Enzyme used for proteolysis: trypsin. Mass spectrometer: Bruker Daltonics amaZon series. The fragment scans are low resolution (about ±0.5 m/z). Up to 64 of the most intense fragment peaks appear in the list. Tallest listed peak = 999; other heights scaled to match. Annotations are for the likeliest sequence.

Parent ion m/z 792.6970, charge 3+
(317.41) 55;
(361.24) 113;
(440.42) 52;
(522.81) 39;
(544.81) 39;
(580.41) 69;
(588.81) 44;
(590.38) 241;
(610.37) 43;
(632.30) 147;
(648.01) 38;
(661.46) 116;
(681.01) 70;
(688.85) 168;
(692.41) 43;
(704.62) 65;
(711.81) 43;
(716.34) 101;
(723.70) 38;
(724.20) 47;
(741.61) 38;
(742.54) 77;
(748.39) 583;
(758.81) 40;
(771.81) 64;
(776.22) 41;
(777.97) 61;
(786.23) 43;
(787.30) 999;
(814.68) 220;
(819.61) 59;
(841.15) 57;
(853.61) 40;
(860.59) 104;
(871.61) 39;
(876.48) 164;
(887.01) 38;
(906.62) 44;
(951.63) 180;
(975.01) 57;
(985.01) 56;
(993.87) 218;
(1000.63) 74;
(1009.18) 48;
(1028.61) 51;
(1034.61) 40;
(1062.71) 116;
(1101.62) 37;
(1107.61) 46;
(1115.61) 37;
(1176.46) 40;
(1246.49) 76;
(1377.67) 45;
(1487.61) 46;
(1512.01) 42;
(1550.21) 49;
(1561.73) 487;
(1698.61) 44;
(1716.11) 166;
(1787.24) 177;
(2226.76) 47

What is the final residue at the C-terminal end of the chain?
Arginine, R.

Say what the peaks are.
y2 = 361.24, y9^2 = 588.81, y4 = 590.38, y10^2 = 632.30, y5 = 661.46, y11^2 = 688.85, y6 = 748.39, b14^2 = 814.68, y7 = 876.48, b17^2 = 951.63, y17^2 = 993.87, b9 = 1000.63, y8 = 1062.71, b19^2 = 1101.62, y9 = 1176.46, b15 = 1716.11, b16 = 1787.24

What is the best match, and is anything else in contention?
FDKPGENLVISNWQSADNWR
Estimated confidence: high, 99%

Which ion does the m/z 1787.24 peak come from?
The ion b16 accounts for m/z 1787.24: the first 16 residues (FDKPGENLVISNWQSA), charge 1+.

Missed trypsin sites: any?
No site was missed.